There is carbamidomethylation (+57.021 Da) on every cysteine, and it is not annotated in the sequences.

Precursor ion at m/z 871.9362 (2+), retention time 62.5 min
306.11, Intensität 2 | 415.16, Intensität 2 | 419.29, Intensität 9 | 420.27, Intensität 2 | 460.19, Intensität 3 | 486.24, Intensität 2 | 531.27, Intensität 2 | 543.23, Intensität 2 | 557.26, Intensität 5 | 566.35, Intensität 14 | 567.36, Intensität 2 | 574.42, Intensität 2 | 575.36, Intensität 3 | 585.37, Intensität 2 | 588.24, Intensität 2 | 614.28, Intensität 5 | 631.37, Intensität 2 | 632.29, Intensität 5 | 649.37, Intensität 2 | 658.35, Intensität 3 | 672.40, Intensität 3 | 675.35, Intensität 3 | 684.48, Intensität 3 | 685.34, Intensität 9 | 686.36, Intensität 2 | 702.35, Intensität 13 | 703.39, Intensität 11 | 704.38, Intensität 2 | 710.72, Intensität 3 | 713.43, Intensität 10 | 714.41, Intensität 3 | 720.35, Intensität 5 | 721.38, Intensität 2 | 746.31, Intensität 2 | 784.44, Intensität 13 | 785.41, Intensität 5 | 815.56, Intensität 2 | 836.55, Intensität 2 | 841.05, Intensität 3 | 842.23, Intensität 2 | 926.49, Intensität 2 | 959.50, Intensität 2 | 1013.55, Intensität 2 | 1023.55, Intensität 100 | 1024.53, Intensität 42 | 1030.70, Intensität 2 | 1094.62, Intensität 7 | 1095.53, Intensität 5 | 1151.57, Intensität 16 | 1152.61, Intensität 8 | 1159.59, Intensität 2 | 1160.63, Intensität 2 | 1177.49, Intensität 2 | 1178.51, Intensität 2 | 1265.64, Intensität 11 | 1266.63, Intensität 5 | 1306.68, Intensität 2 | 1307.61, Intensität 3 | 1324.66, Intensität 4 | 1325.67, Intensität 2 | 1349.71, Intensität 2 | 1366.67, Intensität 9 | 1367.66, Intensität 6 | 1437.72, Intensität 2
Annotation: {"y9": 1023.55, "y9 isotope": 1024.53, "y11": 1151.57, "y4": 566.35, "y6": 784.44, "b8-18": 702.35, "y12": 1265.64, "y5": 713.43, "y3": 419.29, "y13": 1366.67, "y11 isotope": 1152.61, "y10": 1094.62, "y13 isotope": 1367.66, "b7-17": 632.29, "y12 isotope": 1266.63, "b8": 720.35, "y6 isotope": 785.41, "y10 isotope": 1095.53, "b14": 1324.66, "y5 isotope": 714.41, "b5-18": 460.19, "b14-17": 1307.61, "b6-17": 575.36, "y4 isotope": 567.36, "b13-17": 1160.63, "b7-18": 631.37, "y3 isotope": 420.27, "b14 isotope": 1325.67, "b13": 1177.49, "b3": 306.11, "b14-18": 1306.68, "b13-18": 1159.59, "b11": 959.50, "b13 isotope": 1178.51, "b8 isotope": 721.38}
Proposed sequence: YAAATNGAPAAAFFPFR - very strong, 99%
PTMs: none | Formula: C83H115N21O21 | Error: +0.1 ppm | Bond coverage: 10 of 16 | Protein match: Membrane-bound acid phosphatase (TCDM_06401, V5BL75) | Neutral mass: 1741.858 Da

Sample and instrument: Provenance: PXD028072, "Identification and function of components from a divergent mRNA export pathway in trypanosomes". Organism: Trypanosoma cruzi Dm28c. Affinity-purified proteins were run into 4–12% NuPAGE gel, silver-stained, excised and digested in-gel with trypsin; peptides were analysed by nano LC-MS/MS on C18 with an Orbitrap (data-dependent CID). Recorded for this sample: strain: Dm28c; genotype: wild type. Peptides were generated by digestion with trypsin. Instrument for these spectra: LTQ Orbitrap XL ETD. Fragment tolerance: 0.5 m/z.